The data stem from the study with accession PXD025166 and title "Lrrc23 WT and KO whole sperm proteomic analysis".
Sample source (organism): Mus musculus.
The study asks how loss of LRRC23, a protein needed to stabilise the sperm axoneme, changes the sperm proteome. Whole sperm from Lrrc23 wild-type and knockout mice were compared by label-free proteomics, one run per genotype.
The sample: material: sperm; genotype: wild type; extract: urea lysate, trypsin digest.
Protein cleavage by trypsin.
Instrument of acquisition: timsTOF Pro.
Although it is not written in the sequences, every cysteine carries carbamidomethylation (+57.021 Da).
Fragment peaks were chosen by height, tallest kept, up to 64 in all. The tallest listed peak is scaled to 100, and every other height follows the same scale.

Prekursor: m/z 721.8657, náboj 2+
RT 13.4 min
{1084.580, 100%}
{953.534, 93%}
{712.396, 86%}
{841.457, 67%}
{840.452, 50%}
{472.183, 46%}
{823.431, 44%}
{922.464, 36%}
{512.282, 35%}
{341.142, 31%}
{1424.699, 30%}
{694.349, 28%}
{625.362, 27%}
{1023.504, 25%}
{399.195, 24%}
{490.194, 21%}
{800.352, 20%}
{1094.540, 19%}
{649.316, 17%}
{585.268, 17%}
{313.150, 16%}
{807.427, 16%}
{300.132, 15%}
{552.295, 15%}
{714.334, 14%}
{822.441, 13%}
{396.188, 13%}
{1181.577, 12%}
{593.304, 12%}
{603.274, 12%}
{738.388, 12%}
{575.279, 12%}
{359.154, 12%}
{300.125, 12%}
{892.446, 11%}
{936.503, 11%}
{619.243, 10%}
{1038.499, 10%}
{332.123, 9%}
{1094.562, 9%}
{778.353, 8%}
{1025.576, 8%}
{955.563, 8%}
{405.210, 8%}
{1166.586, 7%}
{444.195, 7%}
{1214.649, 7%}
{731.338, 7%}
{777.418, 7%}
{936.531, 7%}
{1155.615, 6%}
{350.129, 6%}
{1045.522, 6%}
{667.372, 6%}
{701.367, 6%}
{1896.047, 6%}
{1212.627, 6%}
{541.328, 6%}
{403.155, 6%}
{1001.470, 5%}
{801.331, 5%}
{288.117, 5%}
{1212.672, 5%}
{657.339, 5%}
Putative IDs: {"ETGAMLQSLLVSGH": "99%"}
PTMs: none
Formula: C61H103N17O21S
Precursor error: -4.6 ppm
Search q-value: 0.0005
From protein: Adenylate kinase 9 (Ak9, G3UYQ4)
Location: 75-88
Precursor neutral mass: 1441.717 Da
Cleavage: one end was not made by the enzyme
Residues whose order the peaks leave open: S12-H14
Assignments:
ion	m/z
y3	300.132
y4	399.195
y5	512.282
y6	625.362
y7	712.396
y8	840.452
y9	953.534
y10	1084.580
y11	1155.615
y12	1212.627
y13++	657.339
b3	288.117
b4	359.154
b5	490.194
b6	603.274
b7	731.338
y8-H2O	822.441
y8-NH3	823.431
y9-NH3	936.503
b4-H2O	341.142
b5-H2O	472.183
b6-H2O	585.268
b8-H2O	800.352
b8-NH3	801.331
a6	575.279